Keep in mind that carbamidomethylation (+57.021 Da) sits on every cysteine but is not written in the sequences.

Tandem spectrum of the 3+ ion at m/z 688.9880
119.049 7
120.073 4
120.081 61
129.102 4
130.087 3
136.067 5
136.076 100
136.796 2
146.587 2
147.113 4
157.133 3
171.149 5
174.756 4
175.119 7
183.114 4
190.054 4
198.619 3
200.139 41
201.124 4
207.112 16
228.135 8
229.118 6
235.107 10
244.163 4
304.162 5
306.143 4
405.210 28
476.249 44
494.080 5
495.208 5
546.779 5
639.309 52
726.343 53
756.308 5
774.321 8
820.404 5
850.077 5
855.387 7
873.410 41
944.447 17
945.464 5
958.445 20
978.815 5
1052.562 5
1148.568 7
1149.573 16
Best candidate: LDTGSNGEIAYAFSYATER
Confidence: 99%
PTMs: none
Molecular formula: C90H133N23O33
Monoisotopic mass: 2063.9436 Da
Matched intensity: 73%
Protein match: Protocadherin beta-7 (PCDHB7, Q9Y5E2)
Organism: Homo sapiens
Precursor neutral mass: 2063.942 Da
Fragment ions: 136.076 (Imm-Y) | 120.081 (Imm-F) | 726.343 (y6) | 639.309 (y5) | 476.249 (y4) | 873.410 (y7) | 405.210 (y3) | 958.445 (b10) | 944.447 (y8) | 207.112 (int(AY-CO)) | 235.107 (int(AY)) | 774.321 (b8) | 175.119 (y1) | 229.118 (b2) | 756.308 (b8-H2O) | 304.162 (y2) | 306.143 (int(AYA)) | 201.124 (a2)

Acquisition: The sample was prepared from Homo sapiens. Note that fragmentation was by HCD.